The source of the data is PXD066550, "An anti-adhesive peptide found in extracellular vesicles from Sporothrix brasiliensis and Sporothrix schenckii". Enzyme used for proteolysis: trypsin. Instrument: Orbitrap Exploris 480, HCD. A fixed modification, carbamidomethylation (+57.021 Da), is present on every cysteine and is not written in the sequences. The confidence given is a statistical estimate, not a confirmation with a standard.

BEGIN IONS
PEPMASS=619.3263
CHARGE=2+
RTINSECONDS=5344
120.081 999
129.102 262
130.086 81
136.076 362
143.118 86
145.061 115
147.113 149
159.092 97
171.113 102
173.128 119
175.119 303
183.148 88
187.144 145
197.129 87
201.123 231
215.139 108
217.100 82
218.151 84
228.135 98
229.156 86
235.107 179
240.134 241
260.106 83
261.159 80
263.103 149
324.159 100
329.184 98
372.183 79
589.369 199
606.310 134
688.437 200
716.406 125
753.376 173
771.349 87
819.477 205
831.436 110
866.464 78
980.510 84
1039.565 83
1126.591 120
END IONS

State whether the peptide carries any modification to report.
Yes, it has carbamylation on the N-terminus.

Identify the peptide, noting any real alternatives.
1) [+43.0058]-TLNLFSVSDAK	90%

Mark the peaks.
immonium F: 120.08
y(1)-H2O: 129.10
y(1)-NH3: 130.09
b(1): 145.06
y(1): 147.11
y(2)-NH3: 201.12
y(2): 218.15
b(2)-H2O: 240.13
b(3): 372.18
y(6): 606.31
y(7): 753.38
y(8): 866.46
y(9): 980.51

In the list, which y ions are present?
y1, y2, y6, y7, y8 and y9.

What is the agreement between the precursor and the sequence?
Error +2.4 ppm vs. calculated m/z 619.3248.

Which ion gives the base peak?
m/z 120.081 corresponds to immonium F, i.e. the immonium ion of phenylalanine.